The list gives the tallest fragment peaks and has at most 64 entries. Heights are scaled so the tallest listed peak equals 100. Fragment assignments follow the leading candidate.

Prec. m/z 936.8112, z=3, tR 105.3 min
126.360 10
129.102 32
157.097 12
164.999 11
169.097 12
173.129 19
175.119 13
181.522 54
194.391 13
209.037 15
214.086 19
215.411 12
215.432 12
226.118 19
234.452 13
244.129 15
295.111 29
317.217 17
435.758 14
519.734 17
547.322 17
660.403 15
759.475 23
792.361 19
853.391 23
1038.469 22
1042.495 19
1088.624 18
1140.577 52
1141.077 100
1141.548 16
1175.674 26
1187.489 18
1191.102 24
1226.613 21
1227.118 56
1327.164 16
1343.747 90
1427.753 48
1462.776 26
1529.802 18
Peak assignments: y1+ +R = 175.119, y5+ = 547.322, y6+ +I = 660.403, y7+ +V = 759.475, y10+ +TEV = 1088.624, y11+ +S = 1175.674, y13+ +PA = 1343.747, b2+ +FM[Oxidation] = 295.111, b7+ = 792.361, b9+ +VM[Oxidation] = 1038.469
Suggested sequence: FM[Oxidation]VPSDVVM[Oxidation]LEGQPASTEVVIGLTTR
Reliability: highly likely, 90%
Formula: C122H202N30O41S2
Calculated monoisotopic mass: 2807.4085 Da
Matched intensity: 27%
Bonds covered: 10 of 25
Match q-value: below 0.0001
Taxon: Toxoplasma gondii
Neutral mass: 2807.412 Da
Order not fixed by the main ion series: F1-M2, V3-V7, V8-M9, L10-Q13, P14-A15, T17-V19, G22-T25

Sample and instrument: The sample is from Toxoplasma gondii ME49. The sample: strain: ME49; extract: in-gel tryptic digest. Enzyme used for proteolysis: trypsin. Note that the instrument was Orbitrap Eclipse.